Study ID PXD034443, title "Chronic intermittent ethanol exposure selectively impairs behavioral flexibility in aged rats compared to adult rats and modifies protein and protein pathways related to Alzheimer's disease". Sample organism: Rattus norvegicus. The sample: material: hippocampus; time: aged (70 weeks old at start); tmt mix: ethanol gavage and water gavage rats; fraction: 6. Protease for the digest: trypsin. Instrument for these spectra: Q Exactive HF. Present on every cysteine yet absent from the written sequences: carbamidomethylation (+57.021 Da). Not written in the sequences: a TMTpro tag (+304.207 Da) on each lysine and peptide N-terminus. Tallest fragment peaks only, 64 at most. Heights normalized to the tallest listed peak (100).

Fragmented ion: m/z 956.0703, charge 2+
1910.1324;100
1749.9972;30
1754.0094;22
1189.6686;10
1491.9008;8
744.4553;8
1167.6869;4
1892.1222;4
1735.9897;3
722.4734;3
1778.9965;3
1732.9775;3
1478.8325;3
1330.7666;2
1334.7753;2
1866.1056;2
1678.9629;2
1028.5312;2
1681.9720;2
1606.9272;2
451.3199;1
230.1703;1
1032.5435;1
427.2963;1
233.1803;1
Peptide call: DKVTDGITK with a sodium ion in place of a proton (+21.982 Da) (unlocalised)
Estimated probability: 40%
Other contenders: other, 60%
Neutral mass: 1910.126 Da
Marked peaks:
* 1189.6686 = b5
* 1491.9008 = y8
* 722.4734 = y4
* 451.3199 = y1